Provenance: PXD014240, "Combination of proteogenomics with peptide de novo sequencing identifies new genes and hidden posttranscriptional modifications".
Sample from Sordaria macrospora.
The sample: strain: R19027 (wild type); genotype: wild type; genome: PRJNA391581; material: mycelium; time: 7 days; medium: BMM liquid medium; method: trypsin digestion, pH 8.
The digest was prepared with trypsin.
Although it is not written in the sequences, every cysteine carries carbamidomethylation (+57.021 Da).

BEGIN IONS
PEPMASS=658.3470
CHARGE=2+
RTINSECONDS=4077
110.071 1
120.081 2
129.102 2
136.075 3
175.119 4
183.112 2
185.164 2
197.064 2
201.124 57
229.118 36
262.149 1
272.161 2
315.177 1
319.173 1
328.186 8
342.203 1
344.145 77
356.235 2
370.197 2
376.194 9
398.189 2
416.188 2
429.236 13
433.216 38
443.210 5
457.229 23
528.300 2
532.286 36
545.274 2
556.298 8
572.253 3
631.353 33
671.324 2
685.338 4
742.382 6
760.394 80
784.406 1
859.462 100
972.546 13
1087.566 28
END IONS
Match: DIDIVEVVGGGSR (almost certain, 99%)
Modified residues: none
Precursor mass error: +1.1 ppm
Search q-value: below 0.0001
Organism: Sordaria macrospora
Observed mass: 1314.679 Da
Order not shown by the fragments: D1-I2
Assignments: 859.462 (y9), 760.394 (y8), 344.145 (b3), 201.124 (a2), 433.216 (y5), 532.286 (y6), 229.118 (b2), 631.353 (y7), 1087.566 (y11), 457.229 (b4), 972.546 (y10), 429.236 (a4), 376.194 (y4), 556.298 (b5), 328.186 (DIV internal), 742.382 (y8-H2O), 685.338 (b6), 175.119 (y1), 528.300 (a5), 416.188 (y5-NH3), 784.406 (b7), 319.173 (y3), 342.203 (IDI internal), 262.149 (y2)